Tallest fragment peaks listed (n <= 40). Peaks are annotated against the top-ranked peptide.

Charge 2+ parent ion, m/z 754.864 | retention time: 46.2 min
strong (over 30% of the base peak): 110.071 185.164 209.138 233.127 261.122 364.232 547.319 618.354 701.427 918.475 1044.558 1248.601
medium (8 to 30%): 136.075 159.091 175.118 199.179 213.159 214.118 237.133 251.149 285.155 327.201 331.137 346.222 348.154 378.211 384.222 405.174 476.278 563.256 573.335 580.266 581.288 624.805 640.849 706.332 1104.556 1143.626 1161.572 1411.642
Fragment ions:
- 175.118: y1
- 476.278: y4
- 547.319: y5
- 618.354: y6
- 378.211: y7++
- 918.475: y8
- 1104.556: y9
- 1161.572: y10
- 581.288: y10++
- 1248.601: y11
- 624.805: y11++
- 706.332: y12++
- 261.122: b2
- 348.154: b3
- 405.174: b4
- 233.127: a2
- 331.137: internal-SGW
- 110.071: immonium H
- 136.075: immonium Y
- 159.091: immonium W
Peptide call: PYSGWYHAATTVR
Conf.: secure, 99%
Mods: none
Calculated mass: 1507.7208 Da
Intensity explained: 58%
Bond coverage: 10 of 12
Protein: Uncharacterized protein (NITMOv2_4476, A0A0K2GIT2)
Protein's organism: Nitrospira moscoviensis
Specificity: one end was not made by the enzyme
Order not fixed by the main ion series: T10-V12

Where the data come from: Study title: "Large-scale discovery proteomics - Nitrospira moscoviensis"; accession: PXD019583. Material from Nitrospira moscoviensis was analysed. Sample details: run type: fraction series; strain: M-1; genome: NZ_CP011801.1; material: cells; medium: NOB mineral salts medium with nitrite; setting: membrane bioreactor, steady state; extract: soluble protein fraction, high pH reversed-phase fractionated; fraction: high pH fraction 6. Enzymatic digestion was performed using trypsin. The spectra were recorded on Q Exactive.